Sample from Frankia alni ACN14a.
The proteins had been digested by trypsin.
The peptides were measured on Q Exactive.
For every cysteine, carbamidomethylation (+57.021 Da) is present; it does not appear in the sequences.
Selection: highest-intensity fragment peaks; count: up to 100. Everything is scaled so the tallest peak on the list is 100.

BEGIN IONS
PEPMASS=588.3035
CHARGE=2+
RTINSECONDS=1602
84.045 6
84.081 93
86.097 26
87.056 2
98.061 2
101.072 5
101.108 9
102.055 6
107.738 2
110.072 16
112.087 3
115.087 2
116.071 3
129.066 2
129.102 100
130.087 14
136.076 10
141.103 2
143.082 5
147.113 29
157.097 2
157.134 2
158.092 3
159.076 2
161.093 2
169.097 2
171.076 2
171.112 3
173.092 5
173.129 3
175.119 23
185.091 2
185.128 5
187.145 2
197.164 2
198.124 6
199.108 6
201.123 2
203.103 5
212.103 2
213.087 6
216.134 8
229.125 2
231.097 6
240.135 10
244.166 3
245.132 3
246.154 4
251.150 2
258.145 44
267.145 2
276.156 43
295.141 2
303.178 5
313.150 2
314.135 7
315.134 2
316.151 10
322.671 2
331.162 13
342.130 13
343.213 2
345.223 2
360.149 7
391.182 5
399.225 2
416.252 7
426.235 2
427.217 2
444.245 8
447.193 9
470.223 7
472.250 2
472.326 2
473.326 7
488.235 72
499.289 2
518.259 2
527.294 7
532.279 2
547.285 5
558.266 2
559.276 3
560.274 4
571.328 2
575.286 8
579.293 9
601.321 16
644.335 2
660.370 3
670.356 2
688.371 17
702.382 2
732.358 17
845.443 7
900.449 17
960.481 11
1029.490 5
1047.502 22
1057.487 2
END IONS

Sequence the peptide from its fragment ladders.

With a charge of 2+, the precursor at m/z 588.3035 amounts to 1174.592 Da as a neutral molecule.

y series, C-terminal end first, starting from the mass of water plus a proton (19.018):
y1 147.113: +128.095 = K
y2 276.156: +129.043 = E
y3 391.182: +115.026 = D
y4 488.235: +97.053 = P
y5 601.321: +113.086 = L/I
y6 732.358: +131.037 = M
y7 845.443: +113.085 = L/I
y9 1047.502: +202.059 = a mass that would fit A + M, or D + S
Spacing between the final y ion and MH+: 128.10 = K

For the b series, read from the N-terminus and start from a proton (1.007):
b2 216.134: +215.127 = a mass that would fit K + S
b3 331.162: +115.028 = D
b4 444.245: +113.083 = L/I
b5 575.286: +131.041 = M
b6 688.371: +113.085 = L/I
b8 900.449: +212.078 = a mass that would fit D + P
b9 1029.490: +129.041 = E
Mass difference, last b ion to MH+ minus H2O: 128.10 = K

Joining the ladders at b 216.134 and y 1047.502: 87.03 = S

It matches KSDIMLPDEK, which is 1174.590 Da by calculation. These steps cannot tell L from I.

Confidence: 0.99
Explained peaks:
mz,ion
129.102,y1-H2O
84.081,imm(K-NH3)
488.235,y4
258.145,y2-H2O
276.156,y2
147.113,y1
86.097,imm(L/I)
1047.502,y9
688.371,b6
900.449,b8
732.358,y6
601.321,y5
130.087,y1-NH3
342.130,PDE internal
331.162,b3
316.151,SDI internal
101.108,a1
579.293,p-H2O 2+
447.193,SDIM internal
575.286,b5
444.245,b4
216.134,b2
314.135,b3-NH3
470.223,y4-H2O
845.443,y7
416.252,a4
199.108,b2-NH3
102.055,imm(E)
84.045,imm(E-H2O)
213.087,PD internal
198.124,b2-H2O
391.182,y3
1029.490,b9
245.132,IM internal
313.150,b3-H2O
427.217,b4-NH3
670.356,b6-H2O
185.091,PD-CO internal
426.235,b4-H2O